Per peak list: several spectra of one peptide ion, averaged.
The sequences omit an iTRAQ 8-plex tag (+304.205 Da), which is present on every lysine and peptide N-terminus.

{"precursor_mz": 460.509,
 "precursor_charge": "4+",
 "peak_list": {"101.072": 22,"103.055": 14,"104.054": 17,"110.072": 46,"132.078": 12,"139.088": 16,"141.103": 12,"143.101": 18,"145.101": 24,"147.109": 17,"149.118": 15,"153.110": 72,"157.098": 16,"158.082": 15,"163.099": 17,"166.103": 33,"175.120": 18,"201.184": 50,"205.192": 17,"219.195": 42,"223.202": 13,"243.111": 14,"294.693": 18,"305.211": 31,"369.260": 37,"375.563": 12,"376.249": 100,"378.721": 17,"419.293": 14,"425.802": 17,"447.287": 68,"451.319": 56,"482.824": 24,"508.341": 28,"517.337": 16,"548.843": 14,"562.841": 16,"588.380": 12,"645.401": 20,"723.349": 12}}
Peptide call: AAFNQMVQGHK - 0.99
Formula: C67[13C]14H131N23[15N]2O21S; Calculated monoisotopic mass: 1838.0082 Da; Backbone bonds with an ion: 5 of 10
Ion assignments: 101.072 imm Q | 104.054 imm M | 110.072 imm H | 294.693 y2²⁺ | 305.211 tag ion | 376.249 b1 | 378.721 y4-NH3²⁺ | 419.293 a2 | 447.287 b2 | 451.319 y1 | 588.380 y2 | 645.401 y3

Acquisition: The sample is from Escherichia coli. The fragments were produced by HCD.